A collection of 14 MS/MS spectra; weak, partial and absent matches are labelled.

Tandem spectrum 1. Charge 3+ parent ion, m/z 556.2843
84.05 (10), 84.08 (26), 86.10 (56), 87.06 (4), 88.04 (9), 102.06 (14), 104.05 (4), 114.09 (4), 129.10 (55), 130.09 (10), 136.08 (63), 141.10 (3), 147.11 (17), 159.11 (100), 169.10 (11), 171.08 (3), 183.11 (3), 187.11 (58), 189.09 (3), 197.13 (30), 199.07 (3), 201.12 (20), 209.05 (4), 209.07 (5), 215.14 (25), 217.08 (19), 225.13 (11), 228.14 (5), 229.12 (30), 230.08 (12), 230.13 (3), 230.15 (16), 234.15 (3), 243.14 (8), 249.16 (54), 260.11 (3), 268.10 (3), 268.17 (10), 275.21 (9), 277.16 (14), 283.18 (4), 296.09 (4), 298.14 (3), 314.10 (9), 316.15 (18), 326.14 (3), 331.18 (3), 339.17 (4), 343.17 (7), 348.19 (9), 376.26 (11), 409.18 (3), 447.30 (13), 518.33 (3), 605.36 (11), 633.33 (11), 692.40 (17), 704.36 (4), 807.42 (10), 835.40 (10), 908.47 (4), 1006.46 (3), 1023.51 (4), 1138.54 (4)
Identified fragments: none made
Peptide matches: not identified
Neutral mass: 1665.831 Da

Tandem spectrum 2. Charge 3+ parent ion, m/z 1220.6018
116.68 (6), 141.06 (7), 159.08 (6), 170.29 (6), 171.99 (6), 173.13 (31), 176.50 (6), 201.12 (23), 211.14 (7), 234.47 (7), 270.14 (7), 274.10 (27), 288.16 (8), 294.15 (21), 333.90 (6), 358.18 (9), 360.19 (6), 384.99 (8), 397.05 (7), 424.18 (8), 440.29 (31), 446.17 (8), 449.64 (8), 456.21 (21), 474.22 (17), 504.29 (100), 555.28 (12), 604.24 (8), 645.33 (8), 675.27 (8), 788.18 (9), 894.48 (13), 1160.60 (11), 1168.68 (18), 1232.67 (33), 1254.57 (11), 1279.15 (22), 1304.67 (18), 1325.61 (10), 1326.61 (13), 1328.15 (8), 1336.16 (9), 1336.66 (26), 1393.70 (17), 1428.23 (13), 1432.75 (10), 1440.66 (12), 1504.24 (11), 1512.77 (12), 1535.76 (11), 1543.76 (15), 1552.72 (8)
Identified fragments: none made
Peptide matches: no confident match
Neutral mass: 3658.784 Da

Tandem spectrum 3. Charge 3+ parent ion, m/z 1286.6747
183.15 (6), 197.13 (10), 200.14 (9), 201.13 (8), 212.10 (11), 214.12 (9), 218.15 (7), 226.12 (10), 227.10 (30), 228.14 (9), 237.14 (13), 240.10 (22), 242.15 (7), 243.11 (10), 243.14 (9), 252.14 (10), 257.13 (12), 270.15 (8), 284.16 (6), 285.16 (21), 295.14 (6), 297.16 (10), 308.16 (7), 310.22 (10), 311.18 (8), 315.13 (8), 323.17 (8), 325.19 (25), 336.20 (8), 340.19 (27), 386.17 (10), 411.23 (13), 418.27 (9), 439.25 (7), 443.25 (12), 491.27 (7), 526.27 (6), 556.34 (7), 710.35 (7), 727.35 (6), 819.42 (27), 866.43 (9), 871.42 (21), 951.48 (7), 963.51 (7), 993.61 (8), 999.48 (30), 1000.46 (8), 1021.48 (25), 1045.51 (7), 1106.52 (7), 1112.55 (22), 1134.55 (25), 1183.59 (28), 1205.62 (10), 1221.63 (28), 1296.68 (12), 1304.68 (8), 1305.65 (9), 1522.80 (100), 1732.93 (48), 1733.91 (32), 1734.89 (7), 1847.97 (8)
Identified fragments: none made
Peptide matches: not identified
Neutral mass: 3857.002 Da

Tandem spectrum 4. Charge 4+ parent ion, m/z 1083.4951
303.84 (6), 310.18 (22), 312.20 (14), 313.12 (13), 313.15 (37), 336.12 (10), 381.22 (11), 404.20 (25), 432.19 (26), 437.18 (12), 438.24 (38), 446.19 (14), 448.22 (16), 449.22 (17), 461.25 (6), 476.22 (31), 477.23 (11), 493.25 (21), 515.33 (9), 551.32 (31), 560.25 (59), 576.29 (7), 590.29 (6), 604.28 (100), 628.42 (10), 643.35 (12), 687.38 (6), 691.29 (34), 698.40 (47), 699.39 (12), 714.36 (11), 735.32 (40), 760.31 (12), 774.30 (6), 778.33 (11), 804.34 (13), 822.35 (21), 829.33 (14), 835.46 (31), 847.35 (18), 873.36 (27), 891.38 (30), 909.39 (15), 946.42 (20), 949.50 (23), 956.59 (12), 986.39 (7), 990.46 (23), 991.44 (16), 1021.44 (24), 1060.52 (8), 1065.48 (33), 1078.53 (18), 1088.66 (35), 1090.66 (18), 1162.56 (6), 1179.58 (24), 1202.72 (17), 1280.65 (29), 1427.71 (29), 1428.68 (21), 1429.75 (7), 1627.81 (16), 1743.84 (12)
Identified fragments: none made
Peptide matches: unidentified
Neutral mass: 4329.951 Da

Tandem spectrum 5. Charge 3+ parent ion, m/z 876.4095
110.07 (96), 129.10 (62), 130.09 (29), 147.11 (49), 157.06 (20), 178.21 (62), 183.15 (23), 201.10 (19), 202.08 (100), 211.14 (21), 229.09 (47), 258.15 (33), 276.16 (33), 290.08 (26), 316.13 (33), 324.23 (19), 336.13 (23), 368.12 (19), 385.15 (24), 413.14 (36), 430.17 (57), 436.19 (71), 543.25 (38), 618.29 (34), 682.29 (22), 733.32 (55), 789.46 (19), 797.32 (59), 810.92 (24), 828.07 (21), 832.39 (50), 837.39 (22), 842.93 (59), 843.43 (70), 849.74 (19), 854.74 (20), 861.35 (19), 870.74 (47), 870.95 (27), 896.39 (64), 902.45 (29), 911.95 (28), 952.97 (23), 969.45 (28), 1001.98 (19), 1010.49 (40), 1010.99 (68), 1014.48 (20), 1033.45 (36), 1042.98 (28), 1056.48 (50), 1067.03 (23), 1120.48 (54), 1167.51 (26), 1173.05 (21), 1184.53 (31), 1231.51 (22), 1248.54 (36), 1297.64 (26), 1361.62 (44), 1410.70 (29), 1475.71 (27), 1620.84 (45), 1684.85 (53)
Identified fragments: none made
Peptide matches: unidentified
Neutral mass: 2626.207 Da

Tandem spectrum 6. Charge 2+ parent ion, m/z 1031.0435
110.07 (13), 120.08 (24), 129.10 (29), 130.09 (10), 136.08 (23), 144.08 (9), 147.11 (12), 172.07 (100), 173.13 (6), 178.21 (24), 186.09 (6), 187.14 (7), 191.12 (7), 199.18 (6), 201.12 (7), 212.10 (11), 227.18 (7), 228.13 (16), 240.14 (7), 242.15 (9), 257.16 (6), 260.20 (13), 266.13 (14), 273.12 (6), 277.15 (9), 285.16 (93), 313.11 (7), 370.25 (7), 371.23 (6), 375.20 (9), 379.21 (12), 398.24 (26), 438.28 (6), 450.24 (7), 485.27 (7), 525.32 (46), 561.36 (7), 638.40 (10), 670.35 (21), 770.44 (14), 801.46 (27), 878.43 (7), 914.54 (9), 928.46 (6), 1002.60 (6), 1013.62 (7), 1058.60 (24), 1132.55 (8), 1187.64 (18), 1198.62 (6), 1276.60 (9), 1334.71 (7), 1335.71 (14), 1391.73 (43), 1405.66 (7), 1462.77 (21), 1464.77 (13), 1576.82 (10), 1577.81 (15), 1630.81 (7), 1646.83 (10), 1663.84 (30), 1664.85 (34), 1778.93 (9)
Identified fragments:
147.11  y1 +K
260.20  y2 +I
525.32  y4 +HQ
638.40  y5 +I
801.46  y6 +Y
914.54  y7 +I
1058.60  y9 +GS
1187.64  y10 +E
1334.71  y11 +F
1391.73  y12 +G
1462.77  y13 +A
1576.82  y14 +N
1663.84  y15 +S
129.10  y1-18
130.09  y1-17
370.25  y3-18
371.23  y3-17
1646.83  y15-17
1405.66  b13-18
173.13  IS-28 internal
186.09  NA internal
199.18  II-28 internal
201.12  IS internal
227.18  II internal
242.15  QI internal
266.13  HQ internal
273.12  SNA internal
277.15  IY internal
379.21  IHQ internal
110.07  immonium H
120.08  immonium F
136.08  immonium Y
1577.81  y14 M+1
1664.85  y15 M+1
Peptide matches:
  (ac)-Q(deam)IISNAGFEGSIYIHQIK (strong, 90%)
Calculated mass: 2060.0579 Da
Neutral mass: 2060.072 Da

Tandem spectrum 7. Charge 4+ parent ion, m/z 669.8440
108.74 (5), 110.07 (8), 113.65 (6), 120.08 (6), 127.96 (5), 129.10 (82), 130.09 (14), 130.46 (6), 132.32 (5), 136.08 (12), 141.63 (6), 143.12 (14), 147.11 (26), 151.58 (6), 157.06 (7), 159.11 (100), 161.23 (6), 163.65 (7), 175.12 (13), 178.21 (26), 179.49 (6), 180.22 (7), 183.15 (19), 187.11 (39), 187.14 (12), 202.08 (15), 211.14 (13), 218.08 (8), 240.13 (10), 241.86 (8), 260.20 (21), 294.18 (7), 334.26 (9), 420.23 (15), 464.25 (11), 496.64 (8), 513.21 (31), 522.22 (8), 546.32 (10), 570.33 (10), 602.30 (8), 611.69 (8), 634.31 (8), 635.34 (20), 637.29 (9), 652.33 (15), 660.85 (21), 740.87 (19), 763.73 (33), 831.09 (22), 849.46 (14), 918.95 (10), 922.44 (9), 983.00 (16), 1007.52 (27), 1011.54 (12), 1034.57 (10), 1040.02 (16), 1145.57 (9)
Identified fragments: none made
Peptide matches: unidentified
Neutral mass: 2675.347 Da

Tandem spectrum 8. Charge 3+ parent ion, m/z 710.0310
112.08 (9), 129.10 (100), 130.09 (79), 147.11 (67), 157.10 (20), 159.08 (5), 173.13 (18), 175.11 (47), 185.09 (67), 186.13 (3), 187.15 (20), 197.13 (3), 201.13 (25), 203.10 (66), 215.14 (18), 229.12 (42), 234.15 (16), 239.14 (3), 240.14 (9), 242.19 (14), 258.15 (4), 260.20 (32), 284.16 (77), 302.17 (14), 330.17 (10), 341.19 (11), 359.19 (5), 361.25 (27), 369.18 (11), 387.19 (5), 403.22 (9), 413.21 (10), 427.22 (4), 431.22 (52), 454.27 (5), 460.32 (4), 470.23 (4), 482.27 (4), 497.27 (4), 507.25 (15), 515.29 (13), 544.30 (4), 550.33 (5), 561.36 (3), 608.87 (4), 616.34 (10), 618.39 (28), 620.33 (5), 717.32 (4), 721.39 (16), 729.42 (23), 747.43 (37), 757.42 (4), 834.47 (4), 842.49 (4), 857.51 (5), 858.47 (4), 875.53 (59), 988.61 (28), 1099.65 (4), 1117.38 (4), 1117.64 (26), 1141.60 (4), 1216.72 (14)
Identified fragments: none made
Peptide matches: not identified
Neutral mass: 2127.071 Da

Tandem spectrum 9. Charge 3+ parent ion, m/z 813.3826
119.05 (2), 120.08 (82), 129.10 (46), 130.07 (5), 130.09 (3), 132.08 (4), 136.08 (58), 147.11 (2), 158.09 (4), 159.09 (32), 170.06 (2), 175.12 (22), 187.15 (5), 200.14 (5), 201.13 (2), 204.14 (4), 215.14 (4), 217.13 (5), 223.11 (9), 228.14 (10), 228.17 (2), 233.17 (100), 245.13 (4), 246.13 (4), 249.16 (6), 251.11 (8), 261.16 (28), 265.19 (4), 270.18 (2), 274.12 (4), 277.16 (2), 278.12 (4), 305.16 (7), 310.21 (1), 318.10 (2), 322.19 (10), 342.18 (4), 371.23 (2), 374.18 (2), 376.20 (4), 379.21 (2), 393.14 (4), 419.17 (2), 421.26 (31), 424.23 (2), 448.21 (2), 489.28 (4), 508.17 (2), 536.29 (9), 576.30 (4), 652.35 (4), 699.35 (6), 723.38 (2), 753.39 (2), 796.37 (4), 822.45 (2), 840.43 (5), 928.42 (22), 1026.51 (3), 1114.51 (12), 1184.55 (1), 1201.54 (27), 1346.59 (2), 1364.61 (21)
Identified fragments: none made
Peptide matches: unassigned
Neutral mass: 2437.126 Da

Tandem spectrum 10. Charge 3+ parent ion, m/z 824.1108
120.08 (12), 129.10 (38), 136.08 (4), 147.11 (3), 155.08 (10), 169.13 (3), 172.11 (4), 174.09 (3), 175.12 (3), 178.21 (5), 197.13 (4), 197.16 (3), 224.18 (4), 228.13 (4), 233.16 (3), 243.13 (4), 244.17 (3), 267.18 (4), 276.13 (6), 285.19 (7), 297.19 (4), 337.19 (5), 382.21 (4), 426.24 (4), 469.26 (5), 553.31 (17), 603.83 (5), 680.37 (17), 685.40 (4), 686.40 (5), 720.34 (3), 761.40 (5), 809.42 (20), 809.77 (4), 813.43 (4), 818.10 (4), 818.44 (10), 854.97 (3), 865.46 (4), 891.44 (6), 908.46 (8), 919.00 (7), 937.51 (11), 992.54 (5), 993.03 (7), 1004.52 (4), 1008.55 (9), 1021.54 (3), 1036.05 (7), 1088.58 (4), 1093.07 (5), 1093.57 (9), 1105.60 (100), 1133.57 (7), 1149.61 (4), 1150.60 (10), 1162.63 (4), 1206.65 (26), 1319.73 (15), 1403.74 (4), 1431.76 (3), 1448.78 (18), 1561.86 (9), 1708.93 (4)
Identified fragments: none made
Peptide matches: no confident match
Neutral mass: 2469.311 Da

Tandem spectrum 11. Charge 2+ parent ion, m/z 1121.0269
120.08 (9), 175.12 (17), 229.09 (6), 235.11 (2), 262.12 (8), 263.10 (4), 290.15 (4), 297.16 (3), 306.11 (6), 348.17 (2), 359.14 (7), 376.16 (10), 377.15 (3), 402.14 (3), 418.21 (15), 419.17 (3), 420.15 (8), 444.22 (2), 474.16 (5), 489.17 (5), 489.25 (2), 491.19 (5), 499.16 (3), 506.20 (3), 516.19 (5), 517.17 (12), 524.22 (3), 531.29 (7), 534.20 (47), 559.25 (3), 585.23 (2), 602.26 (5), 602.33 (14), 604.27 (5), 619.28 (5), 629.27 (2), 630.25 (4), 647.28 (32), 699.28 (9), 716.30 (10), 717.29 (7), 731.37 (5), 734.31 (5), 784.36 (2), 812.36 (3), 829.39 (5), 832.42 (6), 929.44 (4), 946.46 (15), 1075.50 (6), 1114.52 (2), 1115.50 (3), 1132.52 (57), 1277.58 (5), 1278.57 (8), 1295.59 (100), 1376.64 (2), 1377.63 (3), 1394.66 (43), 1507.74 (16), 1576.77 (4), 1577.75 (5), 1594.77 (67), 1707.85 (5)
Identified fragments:
175.12  y1 +R
290.15  y2 +D
418.21  y3 +Q
531.29  y4 +I
602.33  y5 +A
731.37  y6 +E
832.42  y7 +T
1075.50  y9 +EN
1132.52  y10 +G
1394.66  y12 +VY
1507.74  y13 +L
1594.77  y14 +S
1707.85  y15 +I
946.46  b8
1295.59  b11 +YGE
1114.52  y10-18
1115.50  y10-17
1376.64  y12-18
1377.63  y12-17
1576.77  y14-18
1577.75  y14-17
929.44  b8-17
1277.58  b11-18
1278.57  b11-17
235.11  FN(deam)-28 internal
263.10  FN(deam) internal
377.15  FN(deam)N internal
120.08  immonium F
Peptide matches:
  (ac)-DFN(deam)NISLVYGENTEAIQDR (moderate, 75%)
  (ac)-DFNN(deam)ISLVYGENTEAIQDR (very weak, 10%)
Neutral mass: 2240.039 Da

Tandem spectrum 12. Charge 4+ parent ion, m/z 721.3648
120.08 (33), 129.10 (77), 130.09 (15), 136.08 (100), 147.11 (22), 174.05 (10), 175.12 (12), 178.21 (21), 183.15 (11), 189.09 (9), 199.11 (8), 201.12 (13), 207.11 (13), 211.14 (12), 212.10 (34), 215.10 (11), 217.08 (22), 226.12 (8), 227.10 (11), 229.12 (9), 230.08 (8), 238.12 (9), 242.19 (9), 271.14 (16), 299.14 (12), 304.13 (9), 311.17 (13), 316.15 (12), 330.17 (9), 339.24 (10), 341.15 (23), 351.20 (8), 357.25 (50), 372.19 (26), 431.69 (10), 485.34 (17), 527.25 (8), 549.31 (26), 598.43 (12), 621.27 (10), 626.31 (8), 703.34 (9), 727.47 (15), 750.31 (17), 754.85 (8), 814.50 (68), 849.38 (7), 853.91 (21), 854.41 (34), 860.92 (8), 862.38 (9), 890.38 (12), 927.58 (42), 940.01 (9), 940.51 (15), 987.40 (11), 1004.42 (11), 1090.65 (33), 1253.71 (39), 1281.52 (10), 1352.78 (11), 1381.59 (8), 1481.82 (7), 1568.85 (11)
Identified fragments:
147.11  y1 +K
357.25  y3 +PI
485.34  y4 +K
598.43  y5 +L
727.47  y6 +E
814.50  y7 +S
927.58  y8 +L
1090.65  y9 +Y
1253.71  y10 +Y
1352.78  y11 +V
1481.82  y12 +E
1568.85  y13 +S
940.01  y16^2+ +PNV
230.08  b2 +ND
129.10  y1-18
130.09  y1-17
242.19  y2-18
339.24  y3-18
341.15  b3-17
183.15  PI-28 internal
189.09  SE-28 internal
201.12  LS internal
211.14  PI internal
212.10  PN internal
217.08  SE internal
229.12  EV internal
311.17  PNV internal
316.15  VSE internal
330.17  LSE internal
527.25  YYLS internal
626.31  PNVSEV internal
136.08  immonium Y
940.51  y16^2+ M+1
Peptide matches:
  NDKWTGWN(deam)PNVSEVYYLSELKPIK as its M+1 isotope (very weak, 35%)
  N(deam)DKWTGWN(deam)PNVSEVYYLSELKPIK (very weak, 30%)
  NDKWTGWN(deam)PN(deam)VSEVYYLSELKPIK (very weak, 15%)
  N(deam)DKWTGWNPNVSEVYYLSELKPIK as its M+1 isotope (very weak, 5%)
Neutral mass: 2881.430 Da (M+1 peak)

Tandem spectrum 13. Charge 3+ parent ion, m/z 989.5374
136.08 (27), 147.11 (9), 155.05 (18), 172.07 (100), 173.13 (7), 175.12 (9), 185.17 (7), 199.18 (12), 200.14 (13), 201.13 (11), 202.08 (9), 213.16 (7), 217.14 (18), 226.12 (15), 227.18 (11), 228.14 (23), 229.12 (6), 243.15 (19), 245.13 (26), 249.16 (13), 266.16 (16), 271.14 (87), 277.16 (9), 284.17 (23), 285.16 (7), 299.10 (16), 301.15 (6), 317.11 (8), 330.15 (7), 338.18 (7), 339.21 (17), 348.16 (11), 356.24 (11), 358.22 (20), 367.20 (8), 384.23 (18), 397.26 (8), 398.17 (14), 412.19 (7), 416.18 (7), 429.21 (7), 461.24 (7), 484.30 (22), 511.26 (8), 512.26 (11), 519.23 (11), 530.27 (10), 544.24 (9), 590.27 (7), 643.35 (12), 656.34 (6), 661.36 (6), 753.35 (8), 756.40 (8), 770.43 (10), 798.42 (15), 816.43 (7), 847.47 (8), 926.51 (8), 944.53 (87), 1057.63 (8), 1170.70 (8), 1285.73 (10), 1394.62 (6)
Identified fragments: none made
Peptide matches: unidentified
Neutral mass: 2965.590 Da

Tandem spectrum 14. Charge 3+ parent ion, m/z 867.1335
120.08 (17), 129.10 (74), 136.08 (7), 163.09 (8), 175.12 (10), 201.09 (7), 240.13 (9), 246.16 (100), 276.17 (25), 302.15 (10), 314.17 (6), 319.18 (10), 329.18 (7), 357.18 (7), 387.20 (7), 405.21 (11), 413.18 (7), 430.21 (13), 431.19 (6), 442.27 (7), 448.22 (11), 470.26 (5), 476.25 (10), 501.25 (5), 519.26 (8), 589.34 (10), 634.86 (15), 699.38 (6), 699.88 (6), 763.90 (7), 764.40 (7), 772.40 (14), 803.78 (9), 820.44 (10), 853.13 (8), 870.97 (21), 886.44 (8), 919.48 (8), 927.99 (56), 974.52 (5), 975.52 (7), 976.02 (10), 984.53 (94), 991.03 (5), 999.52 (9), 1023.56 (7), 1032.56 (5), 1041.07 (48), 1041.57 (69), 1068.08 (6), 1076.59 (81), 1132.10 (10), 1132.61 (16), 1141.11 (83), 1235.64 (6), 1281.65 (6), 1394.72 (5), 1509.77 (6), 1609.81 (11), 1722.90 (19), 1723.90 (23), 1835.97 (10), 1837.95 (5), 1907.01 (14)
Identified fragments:
175.12  y1 +R
246.16  y2 +A
772.40  y7
886.44  y8 +N
999.52  y9 +L
634.86  y11^2+ +IR
699.38  y12^2+ +E
763.90  y13^2+ +E
820.44  y14^2+ +L
870.97  y15^2+ +T
927.99  y16^2+ +N
984.53  y17^2+ +L
1041.07  y18^2+ +I
1076.59  y19^2+ +A
1141.11  y20^2+ +E
803.78  y21^3+ +K
1509.77  y13-17
1722.90  y15-18
1723.90  y15-17
1837.95  y16-17
919.48  y16-17^2+
975.52  y17-18^2+
976.02  y17-17^2+
1032.56  y18-17^2+
1068.08  y19-17^2+
1132.10  y20-18^2+
1132.61  y20-17^2+
1907.01  b16-17
201.09  EA internal
314.17  EAI internal
329.18  KEA internal
413.18  NPSN internal
442.27  KEAI internal
120.08  immonium F
699.88  y12^2+ M+1
764.40  y13^2+ M+1
1041.57  y18^2+ M+1
Peptide matches:
  (ac)-FKEAILNTLEEIRLNPSNLDAR as its M+1 isotope (very strong, 98%)
Calculated mass: 2597.3813 Da
Neutral mass: 2598.379 Da (M+1 peak)

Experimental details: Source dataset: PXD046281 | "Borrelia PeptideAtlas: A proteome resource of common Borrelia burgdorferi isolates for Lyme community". Sample origin: Borreliella burgdorferi.